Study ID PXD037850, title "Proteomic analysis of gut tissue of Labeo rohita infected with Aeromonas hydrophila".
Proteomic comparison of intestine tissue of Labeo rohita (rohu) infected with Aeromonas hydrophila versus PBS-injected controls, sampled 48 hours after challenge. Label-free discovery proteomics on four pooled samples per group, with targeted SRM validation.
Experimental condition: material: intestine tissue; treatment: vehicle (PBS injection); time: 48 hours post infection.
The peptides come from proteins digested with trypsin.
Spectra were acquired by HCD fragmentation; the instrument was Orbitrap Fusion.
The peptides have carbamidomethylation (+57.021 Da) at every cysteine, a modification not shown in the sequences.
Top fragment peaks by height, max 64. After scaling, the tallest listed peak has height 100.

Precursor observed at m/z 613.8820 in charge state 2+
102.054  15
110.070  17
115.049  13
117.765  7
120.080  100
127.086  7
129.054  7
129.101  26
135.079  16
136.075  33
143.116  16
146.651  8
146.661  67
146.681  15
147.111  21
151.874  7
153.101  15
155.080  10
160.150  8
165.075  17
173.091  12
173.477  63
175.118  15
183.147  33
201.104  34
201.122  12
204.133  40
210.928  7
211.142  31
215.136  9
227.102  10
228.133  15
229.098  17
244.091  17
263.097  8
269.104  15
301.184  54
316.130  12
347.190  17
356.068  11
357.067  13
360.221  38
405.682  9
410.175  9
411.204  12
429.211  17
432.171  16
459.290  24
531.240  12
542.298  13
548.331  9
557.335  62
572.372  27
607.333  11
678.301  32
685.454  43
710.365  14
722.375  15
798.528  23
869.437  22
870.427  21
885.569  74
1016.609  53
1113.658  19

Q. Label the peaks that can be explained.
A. y1 +K (147.111); y2 +G (204.133); y4 +GV (360.221); y5 +V (459.290); y6 +I (572.372); y7 +I (685.454); y9 +SI (885.569); y10 +M (1016.609); y11 +P (1113.658); y11 2+ (557.335); b2 +LP (211.142); b4 +MS (429.211); b5 +I (542.298); y1-H2O (129.101); y11-H2O 2+ (548.331); b4-H2O (411.204); a2 (183.147); int. PMS (316.130)

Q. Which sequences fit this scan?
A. LPMSIIIVGVGK [high, 99%]

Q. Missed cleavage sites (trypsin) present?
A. Missed cleavages: none.

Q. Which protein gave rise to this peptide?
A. Copine-3 (H4Q32_020021, A0ABQ8LF95), residues 446 to 457 (shared; other genes: 1).

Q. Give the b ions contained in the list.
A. b2, b4 and b5.